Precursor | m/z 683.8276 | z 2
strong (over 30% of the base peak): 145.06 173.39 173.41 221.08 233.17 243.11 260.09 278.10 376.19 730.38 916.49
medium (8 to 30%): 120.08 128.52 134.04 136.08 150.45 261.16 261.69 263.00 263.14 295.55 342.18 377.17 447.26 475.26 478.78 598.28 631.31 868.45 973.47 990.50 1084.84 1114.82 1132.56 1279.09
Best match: IFDVSSVNQVGSD (confidence 99%)
Modifications: none | Formula: C58H91N15O23 | Theoretical neutral mass: 1365.6412 Da | Error: -0.4 ppm | Cleavages seen: 7 of 12 | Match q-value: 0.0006 | Taxon: Ferrimicrobium acidiphilum | Measured neutral mass: 1365.641 Da | Residues the ladder does not order: I1-F2, S5-Q9
Ions assigned: imm. F (120.08), y1 (134.04), internal-GS (145.06), y2 (221.08), a2 (233.17), internal-NQ (243.11), y3-18 (260.09), b2 (261.16), y3 (278.10), internal-VNQ (342.18), b3 (376.19), y4 (377.17), a4 (447.26), b4 (475.26), b6-18 (631.31), b7-18 (730.38), b9-17 (973.47), b9 (990.50)

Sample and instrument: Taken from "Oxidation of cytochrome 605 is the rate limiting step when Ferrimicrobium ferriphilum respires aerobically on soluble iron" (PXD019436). Source species: Ferrimicrobium acidiphilum DSM 19497. Sample conditions: run type: fraction series; strain: DSM 19497; material: cells; fraction: basic reverse phase fraction 10. The proteins were cleaved with trypsin. Instrument used: Orbitrap Fusion. Fragmentation used: HCD.